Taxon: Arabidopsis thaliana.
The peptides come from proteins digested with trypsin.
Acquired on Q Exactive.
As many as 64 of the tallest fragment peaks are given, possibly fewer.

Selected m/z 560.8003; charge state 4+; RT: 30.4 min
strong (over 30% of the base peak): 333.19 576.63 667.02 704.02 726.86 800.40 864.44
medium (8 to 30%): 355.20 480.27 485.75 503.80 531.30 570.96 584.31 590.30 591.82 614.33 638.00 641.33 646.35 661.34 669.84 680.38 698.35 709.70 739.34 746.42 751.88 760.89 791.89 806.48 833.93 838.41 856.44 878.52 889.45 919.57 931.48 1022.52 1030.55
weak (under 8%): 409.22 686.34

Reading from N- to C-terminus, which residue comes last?
The residue is lysine (K).

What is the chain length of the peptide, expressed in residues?
A total of 20 residues.

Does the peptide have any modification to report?
Modifications to report: none.

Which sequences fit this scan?
LQSAIKFNGGGHVNHSIFWK (prob. 0.99)

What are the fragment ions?
333.19 → y2
480.27 → y3
680.38 → y5
409.22 → y6^2
931.48 → y7
1030.55 → y8
584.31 → y9^2
641.33 → y11^2
669.84 → y12^2
726.86 → y13^2
800.40 → y14^2
864.44 → y15^2
576.63 → y15^3
614.33 → y16^3
638.00 → y17^3
667.02 → y18^3
709.70 → y19^3
791.89 → y14-17^2
646.35 → b13-18^2

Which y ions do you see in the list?
y2, y3, y5, y6, y7, y8, y9, y11, y12, y13, y14, y15, y16, y17, y18 and y19.

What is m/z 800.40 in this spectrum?
What appears at m/z 800.40 is y14^2, namely the last 14 residues (FNGGGHVNHSIFWK), charge 2+.

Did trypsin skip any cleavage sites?
Yes: after K6 (1 in all).